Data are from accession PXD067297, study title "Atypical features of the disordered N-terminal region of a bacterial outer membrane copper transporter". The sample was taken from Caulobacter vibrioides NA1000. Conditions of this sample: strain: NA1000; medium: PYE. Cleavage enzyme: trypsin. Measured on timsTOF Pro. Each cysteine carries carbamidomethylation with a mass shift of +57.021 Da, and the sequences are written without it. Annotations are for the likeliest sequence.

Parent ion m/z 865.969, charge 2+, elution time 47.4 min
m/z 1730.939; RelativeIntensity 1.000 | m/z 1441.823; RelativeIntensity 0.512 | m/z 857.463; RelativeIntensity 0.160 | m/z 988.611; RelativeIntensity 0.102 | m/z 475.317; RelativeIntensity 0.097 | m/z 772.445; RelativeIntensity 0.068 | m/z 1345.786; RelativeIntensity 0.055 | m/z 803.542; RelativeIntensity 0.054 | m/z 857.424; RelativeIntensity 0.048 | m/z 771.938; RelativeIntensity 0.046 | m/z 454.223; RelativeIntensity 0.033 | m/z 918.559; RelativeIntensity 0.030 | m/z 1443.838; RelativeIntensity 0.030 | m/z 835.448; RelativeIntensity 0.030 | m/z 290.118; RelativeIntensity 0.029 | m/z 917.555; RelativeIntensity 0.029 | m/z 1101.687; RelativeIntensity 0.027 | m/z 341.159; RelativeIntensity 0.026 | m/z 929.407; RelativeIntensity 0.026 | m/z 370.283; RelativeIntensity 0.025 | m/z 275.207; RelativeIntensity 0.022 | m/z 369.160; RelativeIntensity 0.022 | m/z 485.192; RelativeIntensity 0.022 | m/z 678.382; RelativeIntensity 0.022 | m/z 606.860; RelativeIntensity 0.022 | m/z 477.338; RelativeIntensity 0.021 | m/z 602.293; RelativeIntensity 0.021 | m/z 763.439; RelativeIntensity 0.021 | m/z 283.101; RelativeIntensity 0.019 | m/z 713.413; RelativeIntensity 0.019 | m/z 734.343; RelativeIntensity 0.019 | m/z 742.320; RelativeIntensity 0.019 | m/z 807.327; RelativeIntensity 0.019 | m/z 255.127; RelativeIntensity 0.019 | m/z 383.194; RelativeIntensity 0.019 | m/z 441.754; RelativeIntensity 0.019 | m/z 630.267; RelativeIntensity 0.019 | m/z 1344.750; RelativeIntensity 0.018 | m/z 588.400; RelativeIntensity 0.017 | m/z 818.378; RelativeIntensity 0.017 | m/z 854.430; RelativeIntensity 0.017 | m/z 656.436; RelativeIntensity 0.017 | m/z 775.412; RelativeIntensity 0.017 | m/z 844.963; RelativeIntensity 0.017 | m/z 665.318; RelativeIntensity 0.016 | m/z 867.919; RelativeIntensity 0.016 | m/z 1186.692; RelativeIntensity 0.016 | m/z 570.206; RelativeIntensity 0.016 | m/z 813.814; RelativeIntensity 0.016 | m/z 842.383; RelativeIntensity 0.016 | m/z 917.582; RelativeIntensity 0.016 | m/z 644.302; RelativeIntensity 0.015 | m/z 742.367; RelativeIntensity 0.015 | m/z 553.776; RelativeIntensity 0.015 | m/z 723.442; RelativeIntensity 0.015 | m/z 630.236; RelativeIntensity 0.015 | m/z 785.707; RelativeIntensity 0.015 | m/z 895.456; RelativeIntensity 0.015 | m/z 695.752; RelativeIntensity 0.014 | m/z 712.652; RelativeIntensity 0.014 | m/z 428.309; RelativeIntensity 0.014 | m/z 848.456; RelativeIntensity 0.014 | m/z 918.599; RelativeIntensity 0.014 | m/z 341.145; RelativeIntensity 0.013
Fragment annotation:
m/z 1730.939: p
m/z 1441.823: y13
m/z 857.463: p-NH3^2+
m/z 988.611: y9
m/z 475.317: y4
m/z 772.445: y14^2+ isotope
m/z 771.938: y14^2+
m/z 918.559: y8 isotope
m/z 290.118: b3
m/z 917.555: y8
m/z 1101.687: y10
m/z 929.407: b9
m/z 370.283: y3-H2O
m/z 275.207: y2
m/z 369.160: b4-H2O
m/z 606.860: y11-NH3^2+
m/z 763.439: y14-NH3^2+
m/z 630.267: b6
m/z 1344.750: y12
m/z 588.400: y5
m/z 341.145: internal-PDQ
Best match: GMTPDQLADTLISLKK 0.99
Calculated monoisotopic mass: 1729.9284 Da
Share of listed intensity explained: 72%
Backbone bonds with an ion: 10 of 15
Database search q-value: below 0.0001
Organism: Caulobacter vibrioides
Precursor neutral mass: 1729.923 Da
Order taken from the database: G1-M2, D5-Q6, T10-L11, S13-L14